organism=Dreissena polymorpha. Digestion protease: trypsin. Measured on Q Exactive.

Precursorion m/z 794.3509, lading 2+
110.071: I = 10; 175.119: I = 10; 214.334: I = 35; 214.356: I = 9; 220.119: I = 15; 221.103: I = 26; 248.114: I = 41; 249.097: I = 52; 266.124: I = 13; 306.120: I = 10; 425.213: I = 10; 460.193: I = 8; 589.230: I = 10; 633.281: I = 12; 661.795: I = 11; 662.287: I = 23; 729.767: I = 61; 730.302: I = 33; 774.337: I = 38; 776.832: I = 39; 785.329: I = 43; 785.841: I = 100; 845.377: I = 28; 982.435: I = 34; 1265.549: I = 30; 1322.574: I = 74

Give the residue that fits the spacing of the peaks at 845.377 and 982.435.
With a residue mass of 137.059, histidine (H) matches the gap of 137.058.

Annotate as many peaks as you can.
175.119 y1 +R | 425.213 y3 +YS | 774.337 y6 +GYE | 845.377 y7 +A | 982.435 y8 +H | 1265.549 y11 +PGE | 633.281 y11^2+ | 1322.574 y12 +G | 661.795 y12^2+ | 266.124 b2 +QH | 248.114 b2-H2O | 249.097 b2-NH3 | 306.120 b3-NH3 | 460.193 b5-NH3 | 589.230 b6-NH3 | 785.841 precursor-NH3^2+ | 110.071 immonium H

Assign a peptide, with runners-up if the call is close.
QHGPGEHAGYEYSR, near certain

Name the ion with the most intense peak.
The ion at m/z 785.841 is precursor-NH3^2+, corresponding to the whole peptide after loss of ammonia.

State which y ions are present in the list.
y1, y3, y6, y7, y8, y11 and y12.

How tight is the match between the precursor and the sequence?
The m/z should be 794.3504 in theory, so the error is +0.6 ppm.

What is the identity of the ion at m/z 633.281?
At m/z 633.281: y11^2+, corresponding to the last 11 residues (PGEHAGYEYSR), charge 2+.